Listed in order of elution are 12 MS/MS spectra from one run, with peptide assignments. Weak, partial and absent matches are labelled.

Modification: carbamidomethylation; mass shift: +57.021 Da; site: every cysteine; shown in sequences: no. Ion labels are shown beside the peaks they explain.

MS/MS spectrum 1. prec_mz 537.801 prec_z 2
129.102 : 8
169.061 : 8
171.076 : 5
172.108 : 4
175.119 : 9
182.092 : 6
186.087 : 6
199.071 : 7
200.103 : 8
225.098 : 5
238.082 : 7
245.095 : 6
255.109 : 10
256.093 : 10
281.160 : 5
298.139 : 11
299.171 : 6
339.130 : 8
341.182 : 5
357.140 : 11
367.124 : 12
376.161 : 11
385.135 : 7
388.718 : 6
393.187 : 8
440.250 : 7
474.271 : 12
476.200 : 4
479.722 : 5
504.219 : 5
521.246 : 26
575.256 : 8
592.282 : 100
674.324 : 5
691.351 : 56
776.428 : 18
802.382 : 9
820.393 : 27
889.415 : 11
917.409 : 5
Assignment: unassigned

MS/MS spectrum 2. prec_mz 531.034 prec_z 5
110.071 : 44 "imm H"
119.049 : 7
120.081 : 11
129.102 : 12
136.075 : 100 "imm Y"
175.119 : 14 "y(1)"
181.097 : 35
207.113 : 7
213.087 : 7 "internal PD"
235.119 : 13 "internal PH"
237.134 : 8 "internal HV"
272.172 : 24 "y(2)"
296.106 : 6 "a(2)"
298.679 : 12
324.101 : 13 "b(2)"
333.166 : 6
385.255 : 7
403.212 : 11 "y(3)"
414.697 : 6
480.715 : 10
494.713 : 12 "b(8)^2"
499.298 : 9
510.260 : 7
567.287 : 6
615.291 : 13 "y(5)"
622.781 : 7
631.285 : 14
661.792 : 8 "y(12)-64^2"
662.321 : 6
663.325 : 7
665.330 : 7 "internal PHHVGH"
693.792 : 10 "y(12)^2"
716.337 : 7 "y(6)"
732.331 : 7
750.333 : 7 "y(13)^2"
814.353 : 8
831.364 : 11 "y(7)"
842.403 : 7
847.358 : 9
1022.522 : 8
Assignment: YCPHHVGHYLGM[+15.9949]DVHDTPDMPR at M+1
Chance of being right: 85%
Close rivals: none close
Cleavages seen: 10 of 21
Source protein: Xaa-Pro aminopeptidase 3 (XPNPEP3, Q9NQH7)

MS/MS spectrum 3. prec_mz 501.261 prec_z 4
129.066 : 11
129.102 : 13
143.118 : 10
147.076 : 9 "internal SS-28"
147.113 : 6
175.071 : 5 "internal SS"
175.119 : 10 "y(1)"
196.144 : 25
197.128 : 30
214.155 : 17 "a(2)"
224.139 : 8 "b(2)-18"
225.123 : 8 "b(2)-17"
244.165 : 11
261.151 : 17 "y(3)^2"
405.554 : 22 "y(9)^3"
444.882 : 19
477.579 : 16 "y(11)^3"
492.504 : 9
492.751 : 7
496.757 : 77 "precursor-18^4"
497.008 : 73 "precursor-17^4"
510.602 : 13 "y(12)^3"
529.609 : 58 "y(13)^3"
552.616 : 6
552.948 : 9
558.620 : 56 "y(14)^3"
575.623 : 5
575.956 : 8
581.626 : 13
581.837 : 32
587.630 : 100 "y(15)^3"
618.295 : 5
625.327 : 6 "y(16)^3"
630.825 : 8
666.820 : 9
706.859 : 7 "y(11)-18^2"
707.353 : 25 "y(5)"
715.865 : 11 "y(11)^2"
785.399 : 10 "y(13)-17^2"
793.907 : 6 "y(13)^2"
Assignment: QLSSGVSEIRHTADRW[+3.9949]R
Chance of being right: 85%
Close rivals: none close
Cleavages seen: 10 of 16
Source protein: Heat shock protein beta-1 (HSPB1, P04792)

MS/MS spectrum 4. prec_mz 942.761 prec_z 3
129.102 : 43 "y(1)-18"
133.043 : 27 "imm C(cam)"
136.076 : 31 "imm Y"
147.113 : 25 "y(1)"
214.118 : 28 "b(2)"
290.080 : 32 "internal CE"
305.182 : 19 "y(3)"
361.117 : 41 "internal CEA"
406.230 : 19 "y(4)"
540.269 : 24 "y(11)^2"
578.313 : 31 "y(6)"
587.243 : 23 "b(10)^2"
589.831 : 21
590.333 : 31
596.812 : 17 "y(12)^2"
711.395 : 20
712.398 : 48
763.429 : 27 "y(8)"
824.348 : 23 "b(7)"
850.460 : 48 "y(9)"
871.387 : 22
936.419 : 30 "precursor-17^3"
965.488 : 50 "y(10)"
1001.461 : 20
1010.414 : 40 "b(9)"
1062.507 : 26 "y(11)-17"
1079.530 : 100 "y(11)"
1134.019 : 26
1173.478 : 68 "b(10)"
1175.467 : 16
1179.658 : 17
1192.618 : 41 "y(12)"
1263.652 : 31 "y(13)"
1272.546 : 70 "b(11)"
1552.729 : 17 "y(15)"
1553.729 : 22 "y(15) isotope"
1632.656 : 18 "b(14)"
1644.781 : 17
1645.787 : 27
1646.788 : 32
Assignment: VNTEDHQGEYVCEALNDSGKTATSAK at M+2
Chance of being right: 99%
Close rivals: none close
Cleavages seen: 15 of 25
Source protein: Titin (TTN, Q8WZ42)

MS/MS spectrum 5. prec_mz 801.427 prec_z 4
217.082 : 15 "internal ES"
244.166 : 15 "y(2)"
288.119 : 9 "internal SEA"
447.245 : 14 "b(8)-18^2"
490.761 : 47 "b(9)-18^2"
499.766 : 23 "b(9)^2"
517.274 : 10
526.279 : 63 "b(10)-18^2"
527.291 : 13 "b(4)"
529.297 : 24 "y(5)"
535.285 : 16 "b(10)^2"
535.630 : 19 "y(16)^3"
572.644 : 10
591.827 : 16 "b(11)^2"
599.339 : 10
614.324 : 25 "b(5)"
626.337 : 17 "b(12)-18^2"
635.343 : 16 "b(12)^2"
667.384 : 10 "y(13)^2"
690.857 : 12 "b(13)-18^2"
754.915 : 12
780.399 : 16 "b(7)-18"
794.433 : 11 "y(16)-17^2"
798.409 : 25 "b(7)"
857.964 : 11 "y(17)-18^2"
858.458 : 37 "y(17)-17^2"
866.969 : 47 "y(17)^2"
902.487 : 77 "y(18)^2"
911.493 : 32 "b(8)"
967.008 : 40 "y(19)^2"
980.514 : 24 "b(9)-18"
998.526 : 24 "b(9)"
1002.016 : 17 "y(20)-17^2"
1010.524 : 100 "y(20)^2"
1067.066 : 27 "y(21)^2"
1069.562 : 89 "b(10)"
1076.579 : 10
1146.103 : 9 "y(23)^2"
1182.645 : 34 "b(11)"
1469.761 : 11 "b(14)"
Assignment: RLQESPSLSALSEAQPSSPARPSAPKPSTPK at M+1
Chance of being right: 90%
Close rivals: none close
Cleavages seen: 14 of 30
Source protein: Striated muscle preferentially expressed protein kinase (SPEG, Q15772)

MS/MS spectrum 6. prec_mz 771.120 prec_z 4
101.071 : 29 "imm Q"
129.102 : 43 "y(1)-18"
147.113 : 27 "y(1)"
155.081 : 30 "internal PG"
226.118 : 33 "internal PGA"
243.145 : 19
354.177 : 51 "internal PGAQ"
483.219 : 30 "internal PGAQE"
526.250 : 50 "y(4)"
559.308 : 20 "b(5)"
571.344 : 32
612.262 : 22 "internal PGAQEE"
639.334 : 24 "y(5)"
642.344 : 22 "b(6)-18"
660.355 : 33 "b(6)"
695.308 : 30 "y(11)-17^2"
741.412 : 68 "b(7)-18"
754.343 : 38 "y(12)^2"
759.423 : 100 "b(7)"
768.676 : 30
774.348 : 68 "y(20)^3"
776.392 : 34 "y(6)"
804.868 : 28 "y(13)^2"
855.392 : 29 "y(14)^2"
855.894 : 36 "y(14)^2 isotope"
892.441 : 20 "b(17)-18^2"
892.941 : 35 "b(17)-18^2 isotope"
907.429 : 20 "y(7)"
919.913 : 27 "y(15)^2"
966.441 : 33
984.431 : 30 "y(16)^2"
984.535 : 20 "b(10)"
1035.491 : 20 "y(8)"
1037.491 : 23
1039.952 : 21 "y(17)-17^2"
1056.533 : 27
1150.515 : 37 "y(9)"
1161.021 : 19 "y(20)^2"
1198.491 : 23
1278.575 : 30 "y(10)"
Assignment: STKLETVPGAQEETTTQQDQMHLSYEK at M+2
Chance of being right: 99%
Close rivals: none close
Cleavages seen: 17 of 26
Source protein: Titin (TTN, Q8WZ42)

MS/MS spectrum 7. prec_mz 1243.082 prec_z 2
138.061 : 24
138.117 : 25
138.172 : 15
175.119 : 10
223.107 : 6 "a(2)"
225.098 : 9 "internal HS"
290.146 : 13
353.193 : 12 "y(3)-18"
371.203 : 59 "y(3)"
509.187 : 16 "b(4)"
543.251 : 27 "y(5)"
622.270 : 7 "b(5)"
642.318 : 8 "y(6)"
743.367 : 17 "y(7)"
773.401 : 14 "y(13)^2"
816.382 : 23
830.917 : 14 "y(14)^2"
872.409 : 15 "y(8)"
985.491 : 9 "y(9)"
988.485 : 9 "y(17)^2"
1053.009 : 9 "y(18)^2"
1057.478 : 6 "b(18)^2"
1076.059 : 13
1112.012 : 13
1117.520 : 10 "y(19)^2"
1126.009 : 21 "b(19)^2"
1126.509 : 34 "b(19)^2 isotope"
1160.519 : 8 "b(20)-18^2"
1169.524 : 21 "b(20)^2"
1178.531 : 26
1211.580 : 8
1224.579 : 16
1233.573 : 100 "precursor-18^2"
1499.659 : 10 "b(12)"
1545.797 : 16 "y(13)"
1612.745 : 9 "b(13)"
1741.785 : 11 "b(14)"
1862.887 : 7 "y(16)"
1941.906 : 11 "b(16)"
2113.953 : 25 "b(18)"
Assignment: SYEEISDDERFKIETVGDHSK at M+1
Chance of being right: 99%
Close rivals: none close
Cleavages seen: 14 of 20
Source protein: Myomesin-2 (MYOM2, P54296)

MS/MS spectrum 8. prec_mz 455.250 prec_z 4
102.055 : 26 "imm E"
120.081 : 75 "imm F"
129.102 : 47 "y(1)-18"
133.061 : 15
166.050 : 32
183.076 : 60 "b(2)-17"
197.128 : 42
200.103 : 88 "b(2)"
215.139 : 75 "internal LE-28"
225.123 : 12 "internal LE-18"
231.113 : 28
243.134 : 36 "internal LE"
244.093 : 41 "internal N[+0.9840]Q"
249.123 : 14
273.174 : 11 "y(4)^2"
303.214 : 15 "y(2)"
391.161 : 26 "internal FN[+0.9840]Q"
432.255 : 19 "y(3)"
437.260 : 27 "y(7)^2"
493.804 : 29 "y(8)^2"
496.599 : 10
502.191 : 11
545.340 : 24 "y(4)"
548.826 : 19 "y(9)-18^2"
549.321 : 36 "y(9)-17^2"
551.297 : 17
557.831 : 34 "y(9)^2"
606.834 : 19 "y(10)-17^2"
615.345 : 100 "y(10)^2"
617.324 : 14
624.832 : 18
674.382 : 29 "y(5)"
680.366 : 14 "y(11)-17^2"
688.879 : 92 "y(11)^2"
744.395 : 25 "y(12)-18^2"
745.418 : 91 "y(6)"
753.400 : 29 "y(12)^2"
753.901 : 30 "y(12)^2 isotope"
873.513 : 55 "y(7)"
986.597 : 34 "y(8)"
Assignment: AQLEFN[+0.9840]QIKAEIERK
Chance of being right: 95%
Close rivals: none close
Cleavages seen: 12 of 14

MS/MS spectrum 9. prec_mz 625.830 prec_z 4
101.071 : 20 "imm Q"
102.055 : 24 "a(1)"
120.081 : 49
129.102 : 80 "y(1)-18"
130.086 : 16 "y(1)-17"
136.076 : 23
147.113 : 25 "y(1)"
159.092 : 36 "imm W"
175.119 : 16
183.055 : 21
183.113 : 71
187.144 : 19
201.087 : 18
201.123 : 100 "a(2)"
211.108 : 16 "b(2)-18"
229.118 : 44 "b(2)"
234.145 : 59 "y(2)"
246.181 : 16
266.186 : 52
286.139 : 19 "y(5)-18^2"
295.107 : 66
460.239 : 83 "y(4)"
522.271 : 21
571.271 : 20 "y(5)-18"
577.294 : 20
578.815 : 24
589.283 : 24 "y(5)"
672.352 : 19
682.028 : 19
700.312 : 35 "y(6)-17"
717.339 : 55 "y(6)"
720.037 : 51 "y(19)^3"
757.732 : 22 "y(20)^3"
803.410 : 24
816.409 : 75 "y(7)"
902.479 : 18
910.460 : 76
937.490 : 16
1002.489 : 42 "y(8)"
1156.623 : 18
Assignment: EVLN[+0.9840]GLGKVTEKDIWVQEPESK at M+1
Chance of being right: 90%
Close rivals: none close
Cleavages seen: 9 of 21
Source protein: Amine oxidase [flavin-containing] A (MAOA, P21397)

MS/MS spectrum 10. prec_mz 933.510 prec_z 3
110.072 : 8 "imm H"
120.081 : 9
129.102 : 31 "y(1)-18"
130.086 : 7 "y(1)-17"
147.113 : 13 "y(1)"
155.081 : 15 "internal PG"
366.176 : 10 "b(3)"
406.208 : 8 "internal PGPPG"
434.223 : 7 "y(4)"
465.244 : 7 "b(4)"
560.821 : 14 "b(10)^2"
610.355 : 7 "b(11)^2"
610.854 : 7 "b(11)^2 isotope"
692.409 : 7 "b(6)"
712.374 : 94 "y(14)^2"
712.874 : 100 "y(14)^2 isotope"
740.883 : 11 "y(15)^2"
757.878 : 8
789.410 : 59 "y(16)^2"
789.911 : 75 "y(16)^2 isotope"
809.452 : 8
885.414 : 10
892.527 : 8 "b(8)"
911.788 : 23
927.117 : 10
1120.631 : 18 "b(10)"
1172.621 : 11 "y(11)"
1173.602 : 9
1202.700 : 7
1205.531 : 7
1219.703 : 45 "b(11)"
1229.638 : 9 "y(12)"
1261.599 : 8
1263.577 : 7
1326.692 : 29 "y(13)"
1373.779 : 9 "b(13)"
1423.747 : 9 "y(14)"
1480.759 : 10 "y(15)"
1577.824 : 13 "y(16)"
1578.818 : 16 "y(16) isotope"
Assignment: VEHVKVTVLDVPGPPGPVEISNVSAEK at M+2
Chance of being right: 99%
Close rivals: none close
Cleavages seen: 13 of 26
Source protein: Titin (TTN, Q8WZ42)

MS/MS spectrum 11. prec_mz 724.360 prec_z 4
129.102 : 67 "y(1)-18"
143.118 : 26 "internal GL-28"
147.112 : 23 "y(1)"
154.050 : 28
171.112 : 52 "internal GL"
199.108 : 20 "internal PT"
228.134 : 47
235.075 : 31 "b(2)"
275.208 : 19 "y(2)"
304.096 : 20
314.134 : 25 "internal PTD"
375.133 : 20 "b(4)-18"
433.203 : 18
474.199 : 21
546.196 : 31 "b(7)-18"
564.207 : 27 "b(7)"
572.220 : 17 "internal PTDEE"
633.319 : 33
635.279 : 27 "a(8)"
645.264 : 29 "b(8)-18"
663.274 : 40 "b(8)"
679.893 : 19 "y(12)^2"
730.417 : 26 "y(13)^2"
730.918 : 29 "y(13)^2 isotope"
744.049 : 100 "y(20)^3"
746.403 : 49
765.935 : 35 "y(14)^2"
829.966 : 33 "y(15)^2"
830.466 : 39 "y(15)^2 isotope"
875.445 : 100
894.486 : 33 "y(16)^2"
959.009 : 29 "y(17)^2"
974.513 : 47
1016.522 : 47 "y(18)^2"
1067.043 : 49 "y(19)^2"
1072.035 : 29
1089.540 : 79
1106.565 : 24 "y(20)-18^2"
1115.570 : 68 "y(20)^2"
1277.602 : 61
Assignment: SM[+15.9949]ASGGGVPTDEEQATGLEREIMLAAKK at M+2
Chance of being right: 90%
Close rivals: none close
Cleavages seen: 13 of 27
Source protein: Cytochrome c oxidase subunit 5B, mitochondrial (COX5B, P10606)

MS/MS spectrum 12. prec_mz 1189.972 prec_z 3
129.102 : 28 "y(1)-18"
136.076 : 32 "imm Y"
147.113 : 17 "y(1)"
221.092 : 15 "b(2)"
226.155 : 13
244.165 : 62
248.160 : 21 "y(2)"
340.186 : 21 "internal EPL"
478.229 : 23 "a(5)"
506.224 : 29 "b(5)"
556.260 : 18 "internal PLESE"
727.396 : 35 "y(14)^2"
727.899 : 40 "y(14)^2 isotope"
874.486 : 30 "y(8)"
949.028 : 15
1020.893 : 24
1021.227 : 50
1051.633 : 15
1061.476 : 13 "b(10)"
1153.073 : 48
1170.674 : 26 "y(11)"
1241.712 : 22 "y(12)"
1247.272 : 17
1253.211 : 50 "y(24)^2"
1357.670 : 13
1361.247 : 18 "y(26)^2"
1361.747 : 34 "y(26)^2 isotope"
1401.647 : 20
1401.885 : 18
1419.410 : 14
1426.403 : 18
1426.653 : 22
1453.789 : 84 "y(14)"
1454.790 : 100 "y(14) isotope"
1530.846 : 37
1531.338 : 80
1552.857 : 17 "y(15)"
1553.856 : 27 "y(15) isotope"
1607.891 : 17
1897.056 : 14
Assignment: YGVGEPLESEPVVAKN[+0.9840]PFVVPDAPKAPEVTTVTK at M+2
Chance of being right: 85%
Close rivals: YGVGEPLESEPVVAKNPFVVPDAPKAPEVTTVTK at M+3 [5%]
The 1 Da shift has two readings: isotope or deamidation.
Cleavages seen: 11 of 33
Source protein: Titin (TTN, Q8WZ42)

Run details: The sample was obtained from Homo sapiens. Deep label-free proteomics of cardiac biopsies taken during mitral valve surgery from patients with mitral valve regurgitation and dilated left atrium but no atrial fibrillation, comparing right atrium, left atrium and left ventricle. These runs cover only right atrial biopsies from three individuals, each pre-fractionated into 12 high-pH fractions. Sample conditions: material: right atrium biopsy; clinical group: mitral valve regurgitation; fraction: 8. Proteins were proteolysed with trypsin. Mass spectrometer: Q Exactive. Fragmentation method: HCD.